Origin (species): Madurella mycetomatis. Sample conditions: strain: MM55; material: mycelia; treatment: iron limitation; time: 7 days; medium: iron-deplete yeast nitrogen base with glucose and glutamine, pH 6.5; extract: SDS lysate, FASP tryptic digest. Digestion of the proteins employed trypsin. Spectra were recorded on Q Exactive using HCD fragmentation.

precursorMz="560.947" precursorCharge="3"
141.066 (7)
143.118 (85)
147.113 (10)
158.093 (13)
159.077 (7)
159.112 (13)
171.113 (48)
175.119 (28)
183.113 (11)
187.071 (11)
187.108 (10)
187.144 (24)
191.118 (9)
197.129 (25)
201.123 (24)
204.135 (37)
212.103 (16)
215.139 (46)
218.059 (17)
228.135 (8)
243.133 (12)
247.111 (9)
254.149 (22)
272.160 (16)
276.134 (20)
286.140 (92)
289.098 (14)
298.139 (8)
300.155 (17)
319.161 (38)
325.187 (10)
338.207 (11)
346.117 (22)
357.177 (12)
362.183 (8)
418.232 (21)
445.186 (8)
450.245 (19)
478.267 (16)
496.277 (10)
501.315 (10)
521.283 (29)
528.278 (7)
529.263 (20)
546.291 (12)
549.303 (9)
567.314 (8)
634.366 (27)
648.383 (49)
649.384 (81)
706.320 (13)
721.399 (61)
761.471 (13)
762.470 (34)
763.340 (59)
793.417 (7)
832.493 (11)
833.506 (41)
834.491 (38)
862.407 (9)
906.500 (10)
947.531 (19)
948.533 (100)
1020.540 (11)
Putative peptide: EILGTAFSVGC(+57.02)QVDGK 99%
Modified residues: carbamidomethylation on C11 | Matched intensity: 26% | Backbone bonds with an ion: 9 of 15 | Protein match: 60S ribosomal protein L12 (MMYC01_205843, A0A175W4X8) | Protein positions: 116-131 | Observed mass: 1679.819 Da | Order not shown by the fragments: E1-I2, L3-S8
Assignments:
141.066 (7) [none]
143.118 (85) [none]
147.113 (10) [y1]
158.093 (13) [none]
159.077 (7) [none]
159.112 (13) [none]
171.113 (48) [none]
175.119 (28) [none]
183.113 (11) [none]
187.071 (11) [none]
187.108 (10) [y2-NH3]
187.144 (24) [none]
191.118 (9) [none]
197.129 (25) [none]
201.123 (24) [none]
204.135 (37) [y2]
212.103 (16) [none]
215.139 (46) [a2]
218.059 (17) [none]
228.135 (8) [none]
243.133 (12) [b2]
247.111 (9) [none]
254.149 (22) [internal-LGT-H2O]
272.160 (16) [internal-LGT]
276.134 (20) [none]
286.140 (92) [none]
289.098 (14) [none]
298.139 (8) [none]
300.155 (17) [none]
319.161 (38) [y3]
325.187 (10) [none]
338.207 (11) [b3-H2O]
346.117 (22) [internal-GC(+57.02)Q]
357.177 (12) [none]
362.183 (8) [none]
418.232 (21) [y4]
445.186 (8) [internal-VGC(+57.02)Q]
450.245 (19) [none]
478.267 (16) [none]
496.277 (10) [b5-H2O]
501.315 (10) [none]
521.283 (29) [none]
528.278 (7) [y5-H2O]
529.263 (20) [y5-NH3]
546.291 (12) [y5]
549.303 (9) [none]
567.314 (8) [b6-H2O]
634.366 (27) [none]
648.383 (49) [none]
649.384 (81) [none]
706.320 (13) [y6]
721.399 (61) [none]
761.471 (13) [none]
762.470 (34) [none]
763.340 (59) [y7]
793.417 (7) [none]
832.493 (11) [none]
833.506 (41) [none]
834.491 (38) [none]
862.407 (9) [y8]
906.500 (10) [none]
947.531 (19) [none]
948.533 (100) [none]
1020.540 (11) [none]